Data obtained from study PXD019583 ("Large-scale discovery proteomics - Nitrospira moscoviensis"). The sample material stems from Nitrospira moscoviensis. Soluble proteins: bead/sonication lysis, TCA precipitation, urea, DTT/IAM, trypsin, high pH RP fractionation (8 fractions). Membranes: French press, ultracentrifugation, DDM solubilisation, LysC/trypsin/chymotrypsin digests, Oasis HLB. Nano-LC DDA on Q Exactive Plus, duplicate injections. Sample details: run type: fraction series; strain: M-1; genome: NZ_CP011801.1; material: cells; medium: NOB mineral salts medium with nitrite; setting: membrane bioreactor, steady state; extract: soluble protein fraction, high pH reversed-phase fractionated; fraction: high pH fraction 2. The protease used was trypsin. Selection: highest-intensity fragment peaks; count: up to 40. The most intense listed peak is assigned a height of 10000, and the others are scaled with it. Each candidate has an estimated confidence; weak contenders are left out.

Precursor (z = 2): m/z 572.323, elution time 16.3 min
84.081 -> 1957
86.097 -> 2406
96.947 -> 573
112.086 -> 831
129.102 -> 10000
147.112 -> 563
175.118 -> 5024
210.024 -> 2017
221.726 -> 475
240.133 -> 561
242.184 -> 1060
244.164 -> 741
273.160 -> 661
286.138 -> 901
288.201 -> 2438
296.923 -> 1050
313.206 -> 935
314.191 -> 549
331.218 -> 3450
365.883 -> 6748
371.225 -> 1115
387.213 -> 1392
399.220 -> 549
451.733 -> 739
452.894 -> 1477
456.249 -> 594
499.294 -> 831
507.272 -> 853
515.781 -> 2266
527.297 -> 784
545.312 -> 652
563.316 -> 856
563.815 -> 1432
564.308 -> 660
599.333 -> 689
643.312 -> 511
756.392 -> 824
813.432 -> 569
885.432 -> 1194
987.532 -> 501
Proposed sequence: IKELDVDRR - near certain
Modified residues: none
Elemental formula: C48H86N16O16
Cleavages seen: 6 of 8
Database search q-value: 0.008
Protein: 3-hydroxyacyl-[acyl-carrier-protein] dehydratase FabZ (fabZ, A0A0K2GGH0)
Organism: Nitrospira moscoviensis
Order taken from the database: L4-D5, V6-D7
Peak annotations: 175.118 -> y1 | 331.218 -> y2 | 86.097 -> imm L/I | 515.781 -> y8^2+ | 84.081 -> imm K-NH3 | 563.815 -> precursor-NH3^2+ | 387.213 -> y6^2+ | 885.432 -> y7-NH3 | 371.225 -> b3 | 242.184 -> b2 | 313.206 -> y2-H2O | 563.316 -> precursor-H2O^2+ | 507.272 -> y8-NH3^2+ | 112.086 -> imm R-NH3 | 756.392 -> y6-NH3 | 527.297 -> y4-H2O | 451.733 -> y7^2+ | 599.333 -> b5 | 273.160 -> y4^2+ | 545.312 -> y4 | 813.432 -> b7 | 314.191 -> y2-NH3 | 643.312 -> y5-NH3